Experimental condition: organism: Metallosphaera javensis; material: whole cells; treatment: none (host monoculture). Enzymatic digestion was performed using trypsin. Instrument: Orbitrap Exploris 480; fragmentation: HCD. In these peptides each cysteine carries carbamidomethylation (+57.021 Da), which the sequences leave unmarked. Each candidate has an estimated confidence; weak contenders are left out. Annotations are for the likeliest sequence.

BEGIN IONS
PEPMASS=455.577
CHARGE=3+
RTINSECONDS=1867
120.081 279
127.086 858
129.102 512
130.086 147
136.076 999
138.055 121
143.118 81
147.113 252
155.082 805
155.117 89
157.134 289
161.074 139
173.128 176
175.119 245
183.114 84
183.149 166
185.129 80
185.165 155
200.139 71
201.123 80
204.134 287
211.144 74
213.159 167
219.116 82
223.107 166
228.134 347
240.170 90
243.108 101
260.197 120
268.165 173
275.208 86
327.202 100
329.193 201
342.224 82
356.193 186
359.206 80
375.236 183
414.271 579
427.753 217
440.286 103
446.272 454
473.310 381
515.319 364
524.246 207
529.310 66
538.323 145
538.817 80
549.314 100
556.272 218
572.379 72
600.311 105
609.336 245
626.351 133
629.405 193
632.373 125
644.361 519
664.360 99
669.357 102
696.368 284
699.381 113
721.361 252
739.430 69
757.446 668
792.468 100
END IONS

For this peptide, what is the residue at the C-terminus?
R, that is, arginine.

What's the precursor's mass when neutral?
Multiplying (m/z − 1.00728) by 3 gives a neutral mass of 1363.709 Da.

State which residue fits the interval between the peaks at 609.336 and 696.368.
Subtraction gives 87.032, which matches the residue mass of serine (S) (87.032).

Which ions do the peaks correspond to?
136.08 imm(Y) | 446.27 y4 | 696.37 y6 | 175.12 y1 | 609.34 y5 | 556.27 b6 | 375.24 y3 | 669.36 b7 | 183.11 b2-NH3 | 200.14 b2

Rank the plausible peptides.
KADSPGLSYASLR, probability 99%
Likely also present: GPLETPIGK (2+), giving 147.11 y1 | 155.08 b2 | 204.13 y2 | 268.17 b3 | 414.27 y4 | 515.32 y5 | 644.36 y6 | 757.45 y7